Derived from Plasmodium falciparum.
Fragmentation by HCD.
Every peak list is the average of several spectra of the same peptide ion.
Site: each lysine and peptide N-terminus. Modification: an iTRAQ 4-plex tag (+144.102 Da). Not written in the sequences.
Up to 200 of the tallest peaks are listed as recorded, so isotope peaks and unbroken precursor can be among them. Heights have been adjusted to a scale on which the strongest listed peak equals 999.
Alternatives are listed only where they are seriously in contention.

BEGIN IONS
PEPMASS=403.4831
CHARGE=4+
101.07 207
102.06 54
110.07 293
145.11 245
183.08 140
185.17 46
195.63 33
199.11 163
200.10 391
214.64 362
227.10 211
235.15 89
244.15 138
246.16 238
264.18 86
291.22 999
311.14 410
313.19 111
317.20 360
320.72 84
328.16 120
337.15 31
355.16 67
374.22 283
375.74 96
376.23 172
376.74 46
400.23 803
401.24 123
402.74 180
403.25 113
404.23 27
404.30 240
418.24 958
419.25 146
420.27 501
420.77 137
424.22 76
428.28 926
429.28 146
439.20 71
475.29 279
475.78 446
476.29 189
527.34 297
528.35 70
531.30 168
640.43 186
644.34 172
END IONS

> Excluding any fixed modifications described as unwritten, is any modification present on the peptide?
No, there is none to report.

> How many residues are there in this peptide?
Its length is 12 residues.

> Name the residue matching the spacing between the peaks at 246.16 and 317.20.
The gap comes to 71.04. The residue that fits is alanine (A), residue mass 71.04.

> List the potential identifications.
TATPEQAQLVHK - 99%

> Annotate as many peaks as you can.
- imm Q, 101.07
- imm E, 102.06
- imm H, 110.07
- cleaved tag, 145.11
- TP internal, 199.11
- QA internal, 200.10
- y2++, 214.64
- PE internal, 227.10
- b1, 246.16
- y3++, 264.18
- y1, 291.22
- AQL internal, 313.19
- b2, 317.20
- y4++, 320.72
- QAQ internal, 328.16
- PEQ-H2O internal, 337.15
- PEQ internal, 355.16
- y5-NH3++, 376.23
- y5-NH3++ 13C, 376.74
- b3-H2O, 400.23
- b3-H2O 13C, 401.24
- b3, 418.24
- b3 13C, 419.25
- y6++, 420.27
- y6++ 13C, 420.77
- y2, 428.28
- y2 13C, 429.28
- y7-NH3++, 475.78
- y7-NH3++ 13C, 476.29
- y3, 527.34
- y3 13C, 528.35
- y4, 640.43
- b5, 644.34